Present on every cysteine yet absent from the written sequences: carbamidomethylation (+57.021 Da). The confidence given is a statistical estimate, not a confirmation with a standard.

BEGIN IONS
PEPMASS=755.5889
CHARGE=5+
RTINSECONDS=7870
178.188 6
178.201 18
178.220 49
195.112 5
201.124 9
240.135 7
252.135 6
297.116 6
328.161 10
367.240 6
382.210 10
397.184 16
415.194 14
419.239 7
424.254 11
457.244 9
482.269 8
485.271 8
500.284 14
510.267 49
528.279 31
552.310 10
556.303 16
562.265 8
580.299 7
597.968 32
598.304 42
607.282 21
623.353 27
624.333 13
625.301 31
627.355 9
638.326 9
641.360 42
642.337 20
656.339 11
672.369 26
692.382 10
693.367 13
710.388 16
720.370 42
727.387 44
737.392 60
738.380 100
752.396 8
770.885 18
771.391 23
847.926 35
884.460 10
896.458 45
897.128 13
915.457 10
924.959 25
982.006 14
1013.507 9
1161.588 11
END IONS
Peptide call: QAGAAGSLLNFGPGVLSSGQLGPPGPPN[Deamidated]APDHAALHPFR, doubtful
Observed mass: 3772.908 Da
Interpreted peaks:
y17++: 896.458
y17+++ 13C: 598.304
y16++: 847.926
y17+++: 597.968
y18++: 924.959
y14++ 13C: 771.391
y14++: 770.885
y4+: 556.303
b8+: 656.339
y28+++: 915.457
b4+: 328.161
b8-H2O+: 638.326
b11-NH3+: 1013.507
b9-NH3+: 752.396
y3+: 419.239
int(GPP): 252.135

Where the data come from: The sample material stems from Macaca mulatta. Recorded for this sample: material: depleted plasma; health: cortical injury of primary motor cortex; time: 14 days after injury (before second infusion). The protease used was trypsin. The fragmentation method was HCD, and the measurements were made on Orbitrap Fusion Lumos.